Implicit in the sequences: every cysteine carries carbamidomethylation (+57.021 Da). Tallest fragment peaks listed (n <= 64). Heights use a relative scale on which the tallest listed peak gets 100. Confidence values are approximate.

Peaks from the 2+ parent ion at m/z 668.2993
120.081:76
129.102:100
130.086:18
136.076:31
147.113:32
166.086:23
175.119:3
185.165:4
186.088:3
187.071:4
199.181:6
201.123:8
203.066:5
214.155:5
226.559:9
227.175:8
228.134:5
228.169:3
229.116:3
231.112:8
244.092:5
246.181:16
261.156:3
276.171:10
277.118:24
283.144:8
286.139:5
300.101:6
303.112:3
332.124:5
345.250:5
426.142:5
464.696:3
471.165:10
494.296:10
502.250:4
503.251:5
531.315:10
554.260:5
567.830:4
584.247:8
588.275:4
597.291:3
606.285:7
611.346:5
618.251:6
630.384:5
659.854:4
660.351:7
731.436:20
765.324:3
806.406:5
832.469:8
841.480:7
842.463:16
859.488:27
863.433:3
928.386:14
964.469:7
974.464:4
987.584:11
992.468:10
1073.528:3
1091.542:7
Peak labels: 120.081 is immonium F, 136.076 is immonium Y, 166.086 is y1, 277.118 is y2-H2O, 283.144 is a2, 464.696 is b7²⁺, 554.260 is b4, 765.324 is y6-NH3, 928.386 is b7
Best hit: YFKDMQDIEF (confidence 0.45); alternatively something unlisted (confidence 0.55)
Precursor neutral mass: 1334.584 Da

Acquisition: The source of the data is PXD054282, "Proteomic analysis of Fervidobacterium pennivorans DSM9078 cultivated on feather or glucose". The sample was sourced from Fervidobacterium pennivorans DSM 9078. Recorded for this sample: strain: DSM 9078; genome: CP003260. enzyme=trypsin. The measurements were made on Orbitrap Exploris 480.